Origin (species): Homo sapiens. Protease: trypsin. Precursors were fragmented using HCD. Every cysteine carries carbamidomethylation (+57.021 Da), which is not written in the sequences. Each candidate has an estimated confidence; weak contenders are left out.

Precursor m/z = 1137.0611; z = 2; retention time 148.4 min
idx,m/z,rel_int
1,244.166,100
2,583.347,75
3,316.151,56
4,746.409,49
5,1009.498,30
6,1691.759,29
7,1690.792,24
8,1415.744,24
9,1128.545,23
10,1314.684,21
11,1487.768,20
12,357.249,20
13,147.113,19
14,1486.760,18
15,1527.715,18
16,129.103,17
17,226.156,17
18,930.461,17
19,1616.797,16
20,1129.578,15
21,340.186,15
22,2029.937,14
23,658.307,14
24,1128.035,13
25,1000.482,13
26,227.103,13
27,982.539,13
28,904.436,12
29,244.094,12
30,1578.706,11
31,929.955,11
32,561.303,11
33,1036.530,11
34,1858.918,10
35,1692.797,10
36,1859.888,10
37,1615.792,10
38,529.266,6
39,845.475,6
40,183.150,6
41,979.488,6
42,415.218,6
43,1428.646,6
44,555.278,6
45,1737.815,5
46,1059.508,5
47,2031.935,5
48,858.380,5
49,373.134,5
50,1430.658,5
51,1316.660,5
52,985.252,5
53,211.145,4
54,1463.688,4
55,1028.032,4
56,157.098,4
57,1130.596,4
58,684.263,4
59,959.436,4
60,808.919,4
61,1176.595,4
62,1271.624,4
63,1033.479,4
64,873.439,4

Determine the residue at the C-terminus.
Lysine, written K.

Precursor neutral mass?
2272.108 Da, the result of (m/z minus 1.00728) times 2.

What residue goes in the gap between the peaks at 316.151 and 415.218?
The gap is 99.067, which matches valine (V), residue mass 99.068.

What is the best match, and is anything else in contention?
- SDLVNEEATGQFHVYPELPK [99%]

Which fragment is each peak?
129.103  y1-18
147.113  y1
183.150  int. LP-28
211.145  int. LP
226.156  y2-18
227.103  int. PE
244.094  int. NE
244.166  y2
316.151  b3
340.186  int. PEL
357.249  y3
373.134  int. NEE
415.218  b4
529.266  b5
583.347  y5
658.307  b6
746.409  y6
845.475  y7
858.380  b8
929.955  y16^2+
930.461  y16^2+ iso1
959.436  b9
979.488  y17^2+
982.539  y8
1128.035  p-18^2+
1128.545  p-17^2+
1314.684  y11
1415.744  y12
1428.646  b13
1486.760  y13
1487.768  y13 iso1
1527.715  b14
1615.792  y14
1616.797  y14 iso1
1690.792  b15
1858.918  y16
2029.937  b18